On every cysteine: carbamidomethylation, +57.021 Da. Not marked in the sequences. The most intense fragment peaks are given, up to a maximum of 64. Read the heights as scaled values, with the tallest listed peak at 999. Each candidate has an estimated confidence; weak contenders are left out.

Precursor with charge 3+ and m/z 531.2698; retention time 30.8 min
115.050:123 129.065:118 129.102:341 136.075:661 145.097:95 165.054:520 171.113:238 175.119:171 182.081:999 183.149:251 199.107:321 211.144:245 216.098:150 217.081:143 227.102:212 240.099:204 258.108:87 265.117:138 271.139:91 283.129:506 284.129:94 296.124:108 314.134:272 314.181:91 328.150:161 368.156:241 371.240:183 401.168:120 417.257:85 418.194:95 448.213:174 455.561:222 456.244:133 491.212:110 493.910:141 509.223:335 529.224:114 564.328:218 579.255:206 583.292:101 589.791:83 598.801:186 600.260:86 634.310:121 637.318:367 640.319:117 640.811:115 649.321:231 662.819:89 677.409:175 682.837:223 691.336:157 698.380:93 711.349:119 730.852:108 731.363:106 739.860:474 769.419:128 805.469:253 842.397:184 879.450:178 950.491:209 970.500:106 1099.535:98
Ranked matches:
* LPTDSQAK(gg)KPETY (confidence 90%)
* LPTDSQAKK(gg)PETY (confidence 5%)
Molecular formula: C69H110N18O25
Precursor error: -0.9 ppm
Bond coverage: 10 of 12
Protein match: Neutrophil cytosol factor 1 (Ncf1, Q09014)
Location: 127-139
Organism: Mus musculus
Observed mass: 1590.788 Da
Cleavage: one end was not made by the enzyme
Peaks accounted for (best match):
115.050 123 unassigned
129.065 118 unassigned
129.102 341 unassigned
136.075 661 Imm-Y
145.097 95 unassigned
165.054 520 unassigned
171.113 238 unassigned
175.119 171 unassigned
182.081 999 y1
183.149 251 a2
199.107 321 unassigned
211.144 245 b2
216.098 150 unassigned
217.081 143 unassigned
227.102 212 unassigned
240.099 204 unassigned
258.108 87 unassigned
265.117 138 y2-H2O
271.139 91 unassigned
283.129 506 y2
284.129 94 unassigned
296.124 108 internal-PTD-H2O
314.134 272 internal-PTD
314.181 91 unassigned
328.150 161 internal-PET
368.156 241 unassigned
371.240 183 unassigned
401.168 120 internal-PTDS
417.257 85 unassigned
418.194 95 unassigned
448.213 174 unassigned
455.561 222 unassigned
456.244 133 internal-KPET
491.212 110 y4-H2O
493.910 141 unassigned
509.223 335 y4
529.224 114 internal-PTDSQ
564.328 218 unassigned
579.255 206 unassigned
583.292 101 y9 2+
589.791 83 unassigned
598.801 186 unassigned
600.260 86 internal-PTDSQA
634.310 121 unassigned
637.318 367 y5
640.319 117 unassigned
640.811 115 y10 2+
649.321 231 unassigned
662.819 89 unassigned
677.409 175 unassigned
682.837 223 unassigned
691.336 157 y11 2+
698.380 93 unassigned
711.349 119 unassigned
730.852 108 y12-H2O 2+
731.363 106 unassigned
739.860 474 y12 2+
769.419 128 unassigned
805.469 253 unassigned
842.397 184 unassigned
879.450 178 y6
950.491 209 y7
970.500 106 unassigned
1099.535 98 unassigned

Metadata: The sample was taken from Mus musculus. Sample conditions: material: macrophages; treatment: lipopolysaccharide; extract: K-ε-GG ubiquitin remnant peptide enrichment. The proteins were cleaved with trypsin. MS/MS on Q Exactive, fragmentation by HCD.